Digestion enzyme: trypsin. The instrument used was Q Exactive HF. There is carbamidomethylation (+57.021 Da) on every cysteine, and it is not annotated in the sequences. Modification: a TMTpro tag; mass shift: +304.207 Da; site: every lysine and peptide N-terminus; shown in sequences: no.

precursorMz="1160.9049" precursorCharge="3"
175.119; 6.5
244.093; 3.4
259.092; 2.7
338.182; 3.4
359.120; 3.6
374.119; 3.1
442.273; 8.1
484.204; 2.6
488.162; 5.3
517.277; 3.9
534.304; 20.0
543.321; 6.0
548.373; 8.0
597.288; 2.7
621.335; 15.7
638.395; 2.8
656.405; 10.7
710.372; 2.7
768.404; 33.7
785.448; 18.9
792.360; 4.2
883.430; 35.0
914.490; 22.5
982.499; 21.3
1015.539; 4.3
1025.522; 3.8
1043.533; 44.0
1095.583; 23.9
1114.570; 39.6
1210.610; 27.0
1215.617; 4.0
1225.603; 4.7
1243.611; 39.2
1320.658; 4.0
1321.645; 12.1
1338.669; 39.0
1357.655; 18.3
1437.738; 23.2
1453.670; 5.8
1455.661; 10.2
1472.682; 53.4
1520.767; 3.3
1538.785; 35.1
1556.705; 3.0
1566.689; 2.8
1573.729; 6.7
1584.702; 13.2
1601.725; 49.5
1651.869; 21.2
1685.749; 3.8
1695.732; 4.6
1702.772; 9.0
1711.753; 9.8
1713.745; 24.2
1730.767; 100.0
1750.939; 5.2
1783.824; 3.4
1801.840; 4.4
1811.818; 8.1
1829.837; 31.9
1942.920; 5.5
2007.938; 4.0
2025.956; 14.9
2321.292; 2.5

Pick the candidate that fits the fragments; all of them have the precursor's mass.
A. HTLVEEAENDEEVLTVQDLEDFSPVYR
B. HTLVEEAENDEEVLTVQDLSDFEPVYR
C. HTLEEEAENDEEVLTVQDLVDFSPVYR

Answer: C
Matched fragment ions of the b and y series: 9 for A, 6 for B and 28 for C.

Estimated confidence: 99%
Identified fragments: {"175.119": "y1+", "244.093": "int. EN", "259.092": "int. EE", "338.182": "y2+", "359.120": "int. END", "374.119": "int. DEE", "442.273": "b1+", "488.162": "int. ENDE", "517.277": "y4-NH3+", "534.304": "y4+", "543.321": "b2+", "621.335": "y5+", "638.395": "b3-H2O+", "656.405": "b3+", "710.372": "y12-H2O++", "768.404": "y6+", "785.448": "b4+", "792.360": "b11-H2O++", "883.430": "y7+", "914.490": "b5+", "982.499": "y8+", "1015.539": "a6+", "1025.522": "b6-H2O+", "1043.533": "b6+", "1095.583": "y9+", "1114.570": "b7+", "1210.610": "y10+", "1215.617": "a8+", "1225.603": "b8-H2O+", "1243.611": "b8+", "1320.658": "y11-H2O+", "1321.645": "y11-NH3+", "1338.669": "y11+", "1357.655": "b9+", "1437.738": "y12+", "1455.661": "b10-NH3+", "1472.682": "b10+", "1520.767": "y13-H2O+", "1538.785": "y13+", "1573.729": "a11+", "1584.702": "b11-NH3+", "1601.725": "b11+", "1651.869": "y14+", "1702.772": "a12+", "1713.745": "b12-NH3+", "1730.767": "b12+", "1750.939": "y15+", "1801.840": "a13+", "1811.818": "b13-H2O+", "1829.837": "b13+", "1942.920": "b14+", "2025.956": "b15-H2O+"}